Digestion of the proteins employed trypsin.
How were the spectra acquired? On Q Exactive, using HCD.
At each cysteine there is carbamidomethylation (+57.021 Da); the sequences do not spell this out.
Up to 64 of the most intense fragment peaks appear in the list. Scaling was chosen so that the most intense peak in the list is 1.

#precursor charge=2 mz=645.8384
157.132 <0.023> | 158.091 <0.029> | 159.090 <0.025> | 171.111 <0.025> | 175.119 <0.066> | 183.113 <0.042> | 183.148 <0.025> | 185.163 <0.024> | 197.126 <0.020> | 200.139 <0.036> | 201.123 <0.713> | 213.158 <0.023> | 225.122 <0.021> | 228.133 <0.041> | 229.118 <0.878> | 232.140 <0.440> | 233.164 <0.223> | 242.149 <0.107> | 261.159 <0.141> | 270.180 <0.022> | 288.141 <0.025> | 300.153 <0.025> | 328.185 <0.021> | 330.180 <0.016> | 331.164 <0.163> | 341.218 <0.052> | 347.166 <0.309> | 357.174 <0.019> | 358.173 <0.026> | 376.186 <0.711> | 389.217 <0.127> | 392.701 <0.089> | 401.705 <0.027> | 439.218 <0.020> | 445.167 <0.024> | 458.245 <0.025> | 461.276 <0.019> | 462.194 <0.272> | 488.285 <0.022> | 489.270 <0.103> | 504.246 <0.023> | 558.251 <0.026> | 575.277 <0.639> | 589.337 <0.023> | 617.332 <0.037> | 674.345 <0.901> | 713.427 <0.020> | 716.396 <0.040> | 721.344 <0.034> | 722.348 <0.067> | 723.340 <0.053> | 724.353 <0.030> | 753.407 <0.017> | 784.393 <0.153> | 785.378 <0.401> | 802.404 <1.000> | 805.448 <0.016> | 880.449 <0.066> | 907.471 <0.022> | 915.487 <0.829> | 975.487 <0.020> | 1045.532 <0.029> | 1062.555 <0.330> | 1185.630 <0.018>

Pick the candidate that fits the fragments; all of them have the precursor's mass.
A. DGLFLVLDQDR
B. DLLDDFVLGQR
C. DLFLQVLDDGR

(C)
Match counts for b and y ions: 1 for A, 3 for B and 17 for C.

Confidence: 0.99
Ion assignments:
mz,ion
158.091,y1-NH3
175.119,y1
185.163,int. VL-CO
200.139,int. QV-CO
201.123,a2
213.158,int. VL
228.133,int. QV
229.118,b2
232.140,y2
233.164,int. LF-CO
242.149,int. LQ
261.159,int. LF
288.141,y5++
328.185,int. VLD
341.218,int. LQV
347.166,y3
358.173,b3-H2O
376.186,b3
389.217,int. FLQ
392.701,y7-H2O++
401.705,y7++
445.167,y4-NH3
458.245,y8++
461.276,a4
462.194,y4
488.285,int. FLQV
489.270,b4
558.251,y5-NH3
575.277,y5
589.337,a5
617.332,b5
674.345,y6
716.396,b6
784.393,y7-H2O
785.378,y7-NH3
802.404,y7
915.487,y8
1045.532,y9-NH3
1062.555,y9